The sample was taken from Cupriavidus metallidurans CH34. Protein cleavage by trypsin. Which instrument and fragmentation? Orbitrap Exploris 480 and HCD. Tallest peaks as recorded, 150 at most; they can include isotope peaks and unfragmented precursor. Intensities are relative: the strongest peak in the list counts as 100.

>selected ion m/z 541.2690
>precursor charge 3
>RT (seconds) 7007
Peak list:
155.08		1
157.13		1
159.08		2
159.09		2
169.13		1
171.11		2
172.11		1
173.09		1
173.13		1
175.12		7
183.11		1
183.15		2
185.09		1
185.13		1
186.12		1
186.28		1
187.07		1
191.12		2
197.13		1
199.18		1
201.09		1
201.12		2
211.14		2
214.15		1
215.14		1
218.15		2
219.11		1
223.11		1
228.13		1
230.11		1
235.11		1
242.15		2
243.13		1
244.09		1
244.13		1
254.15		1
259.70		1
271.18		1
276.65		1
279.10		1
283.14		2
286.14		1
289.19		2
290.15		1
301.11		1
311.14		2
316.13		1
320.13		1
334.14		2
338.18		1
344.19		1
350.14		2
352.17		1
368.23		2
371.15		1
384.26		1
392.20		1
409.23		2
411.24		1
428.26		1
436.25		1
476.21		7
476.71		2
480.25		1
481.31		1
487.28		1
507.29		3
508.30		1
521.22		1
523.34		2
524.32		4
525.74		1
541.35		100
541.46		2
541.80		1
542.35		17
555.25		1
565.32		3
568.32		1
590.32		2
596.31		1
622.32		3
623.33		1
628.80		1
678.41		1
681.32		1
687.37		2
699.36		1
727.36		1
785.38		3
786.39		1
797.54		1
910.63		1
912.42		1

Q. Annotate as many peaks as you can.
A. 218.15 (y2+), 289.19 (y3+), 436.25 (y4+), 507.29 (y5+), 254.15 (y5++), 622.32 (y6+), 785.38 (y7+), 311.14 (b2+), 201.12 (y2-NH3+), 271.18 (y3-H2O+), 283.14 (a2+), 508.30 (y5+ iso1)

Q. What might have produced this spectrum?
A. FYIQDGIYDAFAAK
Certainty: near certain

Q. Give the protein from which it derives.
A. Succinate-semialdehyde dehydrogenase I, NADP-dependent (gabD, Q1LDH2), residues 295 to 308.